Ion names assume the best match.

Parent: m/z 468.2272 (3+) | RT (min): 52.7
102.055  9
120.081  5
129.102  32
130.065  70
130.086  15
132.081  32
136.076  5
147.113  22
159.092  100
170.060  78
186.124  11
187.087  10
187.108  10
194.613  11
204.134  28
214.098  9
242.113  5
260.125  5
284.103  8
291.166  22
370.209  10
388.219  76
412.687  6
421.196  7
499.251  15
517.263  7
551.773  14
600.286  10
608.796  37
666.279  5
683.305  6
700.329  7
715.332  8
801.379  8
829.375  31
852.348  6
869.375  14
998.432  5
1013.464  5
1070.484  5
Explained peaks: y1 +K = 147.113, y2 +G = 204.134, y3 +S = 291.166, y4 +P = 388.219, y4^2+ = 194.613, y5 +E = 517.263, y9^2+ = 551.773, y10^2+ +N = 608.796, b5 = 700.329, y1-H2O = 129.102, y1-NH3 = 130.086, y2-H2O = 186.124, y2-NH3 = 187.108, y4-H2O = 370.209, y5-H2O = 499.251, y10-NH3^2+ = 600.286, b2-NH3 = 284.103, b5-NH3 = 683.305, b7-NH3 = 998.432, int. PSG = 242.113, imm(E) = 102.055, imm(W) = 159.092
Suggested sequence: WNGRWWEPSGK - 99%
Modified residues: none | Monoisotopic mass: 1401.6578 Da | Share of listed intensity explained: 60% | Bonds covered: 8 of 10 | Source protein: MAX gene-associated protein (MGA, Q8IWI9) | Protein positions: 137-147 | Protein's organism: Homo sapiens | Order not fixed by the main ion series: G3-W5

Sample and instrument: Sample: Homo sapiens. Experimental condition: strain: U2OS; treatment: hydroxyurea; time: 24 h; extract: His10-SUMO-2 conjugate purification (denaturing). Digestion enzyme: trypsin. Fragmentation type: HCD.